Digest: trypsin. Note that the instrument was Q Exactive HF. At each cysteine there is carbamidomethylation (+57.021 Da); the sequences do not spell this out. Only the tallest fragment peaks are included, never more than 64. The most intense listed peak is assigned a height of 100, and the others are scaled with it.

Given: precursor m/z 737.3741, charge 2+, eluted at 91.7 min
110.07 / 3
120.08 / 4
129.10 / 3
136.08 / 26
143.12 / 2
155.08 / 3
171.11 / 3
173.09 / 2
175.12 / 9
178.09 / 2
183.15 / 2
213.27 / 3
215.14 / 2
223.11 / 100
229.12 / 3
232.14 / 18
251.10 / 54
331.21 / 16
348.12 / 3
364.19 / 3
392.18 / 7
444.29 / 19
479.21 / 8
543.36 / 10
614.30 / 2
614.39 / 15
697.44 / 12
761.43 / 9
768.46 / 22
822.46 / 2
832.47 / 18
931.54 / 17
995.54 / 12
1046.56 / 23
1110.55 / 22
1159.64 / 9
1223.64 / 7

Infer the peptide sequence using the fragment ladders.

The precursor has m/z 737.3741 and charge 2+, which gives a neutral mass of 1472.734 Da.

For the y series, read from the C-terminus and start from water plus a proton (19.018):
y1 175.12: +156.10 = R
y2 232.14: +57.02 = G
y3 331.21: +99.07 = V
y4 444.29: +113.08 = L/I
y5 543.36: +99.07 = V
y6 614.39: +71.03 = A
y7 761.43: +147.04 = M(+15.99)
y8 832.47: +71.04 = A
y9 995.54: +163.07 = Y
y10 1110.55: +115.01 = D
y11 1223.64: +113.09 = L/I
Intact peptide (MH+) less the final y ion: 250.10 = a gap, perhaps S + Y

b ions read from the N-terminal end; the starting point is a proton (1.007):
b2 251.10: +250.09 = a gap, perhaps S + Y
b3 364.19: +113.09 = L/I
b4 479.21: +115.02 = D

These singly charged ions give only part of the sequence: (250.09 Da)LDYAM[Oxidation]AVLVGR. Mass does not tell L from I, so L stands for either.

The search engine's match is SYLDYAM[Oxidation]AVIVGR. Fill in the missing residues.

Gap 250.09 -> SY (250.095)
Calculated mass 1472.733 Da; observed 1472.734 Da.

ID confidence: 0.90
Also possible: SYLDYAMSVIVGR - 0.05
Identified fragments (best match): 223.11 a2, 251.10 b2, 136.08 Imm-Y, 1046.56 y10-CH4SO, 1110.55 y10, 444.29 y4, 232.14 y2, 832.47 y8, 931.54 y9-CH4SO, 331.21 y3, 614.39 y6, 995.54 y9, 697.44 y7-CH4SO, 543.36 y5, 761.43 y7, 1159.64 y11-CH4SO, 175.12 y1, 479.21 b4, 392.18 internal YLD, 1223.64 y11, 229.12 internal LD, 364.19 b3, 171.11 internal AV, 143.12 internal AV-CO